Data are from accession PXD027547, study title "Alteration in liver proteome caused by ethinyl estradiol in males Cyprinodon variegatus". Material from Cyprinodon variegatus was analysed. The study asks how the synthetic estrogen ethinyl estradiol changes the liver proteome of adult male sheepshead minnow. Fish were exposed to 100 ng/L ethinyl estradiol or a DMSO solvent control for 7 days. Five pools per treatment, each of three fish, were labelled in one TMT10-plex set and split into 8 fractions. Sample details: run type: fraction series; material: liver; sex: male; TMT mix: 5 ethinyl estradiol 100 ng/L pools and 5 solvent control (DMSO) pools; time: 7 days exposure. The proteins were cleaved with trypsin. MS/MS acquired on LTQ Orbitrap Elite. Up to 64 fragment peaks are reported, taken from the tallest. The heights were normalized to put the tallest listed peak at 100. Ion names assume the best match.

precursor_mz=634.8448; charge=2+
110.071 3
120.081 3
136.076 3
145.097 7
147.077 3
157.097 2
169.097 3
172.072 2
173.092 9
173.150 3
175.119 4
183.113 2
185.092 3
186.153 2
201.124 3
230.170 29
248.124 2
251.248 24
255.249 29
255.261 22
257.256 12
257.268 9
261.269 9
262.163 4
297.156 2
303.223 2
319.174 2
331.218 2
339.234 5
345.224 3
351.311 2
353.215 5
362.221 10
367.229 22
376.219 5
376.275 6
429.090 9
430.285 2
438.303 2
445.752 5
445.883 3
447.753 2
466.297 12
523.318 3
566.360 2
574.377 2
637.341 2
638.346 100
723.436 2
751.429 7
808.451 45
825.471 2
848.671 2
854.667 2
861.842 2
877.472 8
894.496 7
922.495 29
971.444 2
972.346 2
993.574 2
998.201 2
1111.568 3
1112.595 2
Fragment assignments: 110.07 (imm. H), 145.10 (int. TA-CO), 147.08 (y2), 157.10 (int. VG), 172.07 (int. GN), 173.09 (int. TA), 183.11 (int. VT-H2O), 201.12 (int. VT), 230.17 (tag ion), 248.12 (y3), 339.23 (a1), 367.23 (b1), 376.22 (b5(2+)), 438.30 (a2), 466.30 (b2), 523.32 (b3), 638.35 (b4), 723.44 (a5), 751.43 (b5), 808.45 (b6), 894.50 (a7), 922.50 (b7)
ID: [TMT6plex]-HVGDLGNVTAG, confident, 99%
Elemental formula: C51[13C]4H90N15[15N]O18 | Calculated monoisotopic mass: 1267.6724 Da | Precursor mass error: +2.1 ppm | Bonds covered: 9 of 10 | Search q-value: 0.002 | Measured neutral mass: 1267.675 Da | Residues whose order the peaks leave open: A10-G11